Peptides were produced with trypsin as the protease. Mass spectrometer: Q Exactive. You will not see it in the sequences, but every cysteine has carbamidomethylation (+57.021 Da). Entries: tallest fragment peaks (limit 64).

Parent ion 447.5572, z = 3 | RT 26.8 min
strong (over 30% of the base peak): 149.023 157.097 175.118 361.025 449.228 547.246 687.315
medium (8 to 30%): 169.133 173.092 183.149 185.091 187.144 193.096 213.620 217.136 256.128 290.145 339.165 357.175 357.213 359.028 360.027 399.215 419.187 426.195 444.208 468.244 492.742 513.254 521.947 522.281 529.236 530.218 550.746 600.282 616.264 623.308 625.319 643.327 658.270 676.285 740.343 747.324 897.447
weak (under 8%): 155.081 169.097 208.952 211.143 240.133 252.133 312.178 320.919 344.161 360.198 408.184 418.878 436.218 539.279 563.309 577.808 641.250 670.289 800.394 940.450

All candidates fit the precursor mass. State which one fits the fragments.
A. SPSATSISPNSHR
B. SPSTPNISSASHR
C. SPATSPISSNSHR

C = SPATSPISSNSHR. Series b and y, matched ions: 8 for A, 5 for B and 15 for C.

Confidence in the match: firm, 99%
Explained peaks:
- y1, 175.12
- y2, 312.18
- y3, 399.22
- y4, 513.25
- y5, 600.28
- y6, 687.32
- y6^2+, 344.16
- y7, 800.39
- y8, 897.45
- y8^2+, 449.23
- y9^2+, 492.74
- b2, 185.09
- b3, 256.13
- b4, 357.18
- b5, 444.21
- y6-NH3, 670.29
- b4-H2O, 339.17
- b5-H2O, 426.20
- a2, 157.10
- internal-AT-H2O, 155.08
- internal-PA, 169.10
- internal-AT, 173.09
- internal-PI-CO, 183.15
- internal-PI, 211.14